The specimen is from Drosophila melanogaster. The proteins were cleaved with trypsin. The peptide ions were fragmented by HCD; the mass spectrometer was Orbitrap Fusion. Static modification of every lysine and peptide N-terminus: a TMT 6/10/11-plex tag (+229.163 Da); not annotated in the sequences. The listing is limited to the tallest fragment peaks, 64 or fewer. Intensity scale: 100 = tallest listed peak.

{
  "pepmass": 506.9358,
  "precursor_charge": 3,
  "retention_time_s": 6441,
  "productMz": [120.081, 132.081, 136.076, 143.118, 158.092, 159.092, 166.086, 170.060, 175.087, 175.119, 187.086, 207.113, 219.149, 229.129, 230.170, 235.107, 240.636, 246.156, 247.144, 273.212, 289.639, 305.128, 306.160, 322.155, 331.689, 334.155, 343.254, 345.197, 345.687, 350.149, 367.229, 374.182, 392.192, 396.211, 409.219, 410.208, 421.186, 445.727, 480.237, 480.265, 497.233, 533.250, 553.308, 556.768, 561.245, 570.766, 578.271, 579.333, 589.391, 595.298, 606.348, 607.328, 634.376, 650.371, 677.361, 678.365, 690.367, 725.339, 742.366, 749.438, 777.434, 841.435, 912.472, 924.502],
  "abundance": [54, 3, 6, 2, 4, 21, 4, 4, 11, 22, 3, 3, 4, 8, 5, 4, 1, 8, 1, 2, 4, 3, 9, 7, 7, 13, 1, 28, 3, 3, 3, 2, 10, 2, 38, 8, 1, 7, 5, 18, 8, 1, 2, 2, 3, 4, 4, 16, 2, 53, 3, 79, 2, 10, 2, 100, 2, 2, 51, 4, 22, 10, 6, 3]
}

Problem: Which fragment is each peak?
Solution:
mz,ion
175.119,y1 +R
246.156,y2 +A
409.219,y3 +Y
595.298,y4 +W
742.366,y5 +F
841.435,y6 +V
912.472,y7 +A
345.197,b1 +D
607.328,b3 +YV
678.365,b4 +A
777.434,b5 +V
924.502,b6 +F
158.092,y1-NH3
229.129,y2-NH3
392.192,y3-NH3
578.271,y4-NH3
289.639,y4-NH3++
725.339,y5-NH3
480.265,a2
579.333,a3
650.371,a4
749.438,a5
207.113,int(YA-CO)
219.149,int(VF-CO)
235.107,int(YA)
247.144,int(VF)
306.160,int(FW-CO)
322.155,int(WY-CO)
334.155,int(FW)
350.149,int(WY)
421.186,int(WYA)
120.081,F immonium
136.076,Y immonium
159.092,W immonium
230.170,whole tag

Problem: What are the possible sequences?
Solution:
1. DYVAVFWYAR 0.99